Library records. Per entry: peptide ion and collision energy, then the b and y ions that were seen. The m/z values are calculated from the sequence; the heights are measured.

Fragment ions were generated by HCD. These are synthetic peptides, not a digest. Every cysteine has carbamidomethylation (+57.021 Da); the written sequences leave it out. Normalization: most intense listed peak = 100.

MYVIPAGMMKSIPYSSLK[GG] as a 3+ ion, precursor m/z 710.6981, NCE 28
261.156 <41> [y1+] 295.111 <57> [b2+] 374.240 <12> [y2+] 394.180 <55> [b3+] 404.714 <2> [y6++] 461.272 <11> [y3+] 507.264 <7> [b4+] 548.304 <9> [y4+]
634.339 <2> [y10++] 710.363 <91> [b13++] 763.889 <2> [y13++] 808.420 <47> [y6+] 812.415 <100> [y14++] 868.957 <30> [y15++] 918.492 <14> [y16++] 1000.023 <6> [y17++]
1008.536 <6> [y8+] 1267.672 <4> [y10+] 1455.733 <2> [y12+] 1623.823 <6> [y14+]

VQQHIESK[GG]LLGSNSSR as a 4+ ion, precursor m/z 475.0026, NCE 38
175.119 <12> [y1+] 228.134 <7> [b2+] 262.151 <5> [y2+] 349.183 <13> [y3+] 356.193 <2> [b3+] 463.226 <14> [y4+] 493.252 <7> [b4+] 550.258 <21> [y5+]
606.336 <3> [b5+] 607.279 <100> [y6+] 720.363 <48> [y7+] 735.378 <4> [b6+] 822.410 <3> [b7+] 833.448 <17> [y8+] 835.434 <2> [y14++]

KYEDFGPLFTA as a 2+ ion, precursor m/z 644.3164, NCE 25
191.103 <100> [y2+] 292.166 <3> [b2+] 338.171 <19> [y3+] 419.193 <20> [b7++] 421.208 <7> [b3+] 475.735 <13> [b8++] 536.235 <8> [b4+] 548.308 <6> [y5+]
549.269 <18> [b9++] 599.793 <43> [b10++] 605.329 <11> [y6+] 683.304 <15> [b5+] 740.325 <18> [b6+] 752.398 <2> [y7+] 837.378 <2> [b7+] 867.425 <1> [y8+]
950.462 <91> [b8+] 1097.530 <72> [b9+] 1198.578 <2> [b10+]

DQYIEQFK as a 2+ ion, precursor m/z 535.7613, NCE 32
147.113 <15> [y1+] 244.093 <100> [b2+] 294.181 <30> [y2+] 407.156 <17> [b3+] 422.240 <18> [y3+] 520.240 <2> [b4+] 551.282 <52> [y4+] 664.366 <55> [y5+]
827.430 <83> [y6+]

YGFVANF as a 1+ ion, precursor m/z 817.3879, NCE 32
166.086 <2> [y1+] 221.092 <30> [b2+] 280.129 <15> [y2+] 351.166 <5> [y3+] 368.160 <100> [b3+] 450.235 <3> [y4+] 467.229 <10> [b4+] 538.266 <7> [b5+]
652.309 <2> [b6+]